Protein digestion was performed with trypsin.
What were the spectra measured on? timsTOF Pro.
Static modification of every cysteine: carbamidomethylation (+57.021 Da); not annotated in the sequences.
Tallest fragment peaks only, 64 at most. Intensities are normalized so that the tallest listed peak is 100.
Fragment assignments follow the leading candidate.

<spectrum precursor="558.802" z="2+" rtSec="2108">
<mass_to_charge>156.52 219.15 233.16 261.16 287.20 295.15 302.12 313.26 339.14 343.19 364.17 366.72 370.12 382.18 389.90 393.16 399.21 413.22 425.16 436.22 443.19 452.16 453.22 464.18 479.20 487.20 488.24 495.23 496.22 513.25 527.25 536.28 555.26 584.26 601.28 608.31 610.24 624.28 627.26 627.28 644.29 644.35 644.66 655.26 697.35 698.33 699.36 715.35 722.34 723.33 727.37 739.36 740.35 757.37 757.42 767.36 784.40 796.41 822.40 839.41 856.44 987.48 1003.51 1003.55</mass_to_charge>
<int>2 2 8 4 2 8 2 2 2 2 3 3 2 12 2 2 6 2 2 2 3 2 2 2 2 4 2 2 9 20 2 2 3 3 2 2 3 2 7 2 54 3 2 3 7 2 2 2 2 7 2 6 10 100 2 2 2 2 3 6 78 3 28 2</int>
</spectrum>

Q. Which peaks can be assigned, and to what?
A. 757.37: y(6), 856.44: y(7), 644.29: y(5), 1003.51: y(8), 513.25: y(4), 382.18: y(3)-NH3, 740.35: y(6)-NH3, 496.22: y(4)-NH3, 233.16: a(2), 295.15: y(2)-NH3, 627.26: y(5)-NH3, 399.21: y(3), 839.41: y(7)-NH3, 739.36: y(6)-H2O, 261.16: b(2), 495.23: y(4)-H2O, 339.14: internal NSH

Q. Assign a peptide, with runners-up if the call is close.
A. IFVLMNSHR
Estimated confidence: almost certain, 99%
Also possible: -

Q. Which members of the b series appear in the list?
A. b2.

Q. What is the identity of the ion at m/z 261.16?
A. The peak at m/z 261.16 is the ion b(2), which here means the first 2 residues (IF), charge 1+.

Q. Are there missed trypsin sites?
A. None present.

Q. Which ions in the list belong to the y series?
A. y3, y4, y5, y6, y7 and y8.